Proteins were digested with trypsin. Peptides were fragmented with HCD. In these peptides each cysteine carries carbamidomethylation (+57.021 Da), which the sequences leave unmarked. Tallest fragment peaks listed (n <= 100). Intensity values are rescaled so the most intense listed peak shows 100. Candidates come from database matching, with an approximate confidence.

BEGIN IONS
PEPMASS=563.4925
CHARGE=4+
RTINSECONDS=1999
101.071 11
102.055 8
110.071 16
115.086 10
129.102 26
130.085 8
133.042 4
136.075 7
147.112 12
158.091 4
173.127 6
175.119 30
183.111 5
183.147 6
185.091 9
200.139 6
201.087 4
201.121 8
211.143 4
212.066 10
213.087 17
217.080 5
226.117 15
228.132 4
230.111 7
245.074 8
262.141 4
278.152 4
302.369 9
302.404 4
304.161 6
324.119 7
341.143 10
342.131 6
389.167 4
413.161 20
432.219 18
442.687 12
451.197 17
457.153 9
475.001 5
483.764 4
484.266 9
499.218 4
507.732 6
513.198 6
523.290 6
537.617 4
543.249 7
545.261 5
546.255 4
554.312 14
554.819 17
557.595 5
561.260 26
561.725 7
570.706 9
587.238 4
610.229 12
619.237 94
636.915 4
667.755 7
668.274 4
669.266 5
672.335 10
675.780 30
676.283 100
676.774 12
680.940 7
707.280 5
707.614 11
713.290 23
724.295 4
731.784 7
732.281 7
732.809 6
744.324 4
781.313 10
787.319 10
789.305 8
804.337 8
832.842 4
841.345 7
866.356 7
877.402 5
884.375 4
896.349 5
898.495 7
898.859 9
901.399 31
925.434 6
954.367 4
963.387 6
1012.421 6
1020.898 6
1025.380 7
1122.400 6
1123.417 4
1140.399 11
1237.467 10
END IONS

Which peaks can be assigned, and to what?
101.071 -> imm Q, 102.055 -> imm E, 110.071 -> imm H, 158.091 -> y1-NH3, 175.119 -> y1, 183.147 -> a2, 185.091 -> internal-PD-CO, 201.087 -> internal-AE, 211.143 -> b2, 213.087 -> internal-PD, 217.080 -> internal-DE-CO, 226.117 -> internal-PQ, 245.074 -> internal-DE, 304.161 -> y2, 324.119 -> internal-PDE-H2O, 341.143 -> internal-DPQ, 342.131 -> internal-PDE, 413.161 -> internal-AEDP, 432.219 -> y3, 442.687 -> y7-NH3++, 451.197 -> y7++, 457.153 -> internal-PDEN[Deamidated], 543.249 -> y4-H2O, 561.260 -> y4, 610.229 -> b6-NH3, 675.780 -> b12++, 676.283 -> y5, 680.940 -> y17+++, 713.290 -> y18+++, 724.295 -> b13++, 744.324 -> y12++, 787.319 -> y6-NH3, 804.337 -> y6, 832.842 -> y14-NH3++, 841.345 -> y14++, 884.375 -> y7-NH3, 898.859 -> y15++, 901.399 -> y7, 954.367 -> y16-H2O++, 963.387 -> y16++, 1020.898 -> y17++

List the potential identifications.
IPDEN[Deamidated]GHDRAEDPQDEQER
P(correct): 95%

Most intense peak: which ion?
m/z 676.283 is labelled y5, which refers to the last 5 residues (DEQER), charge 1+.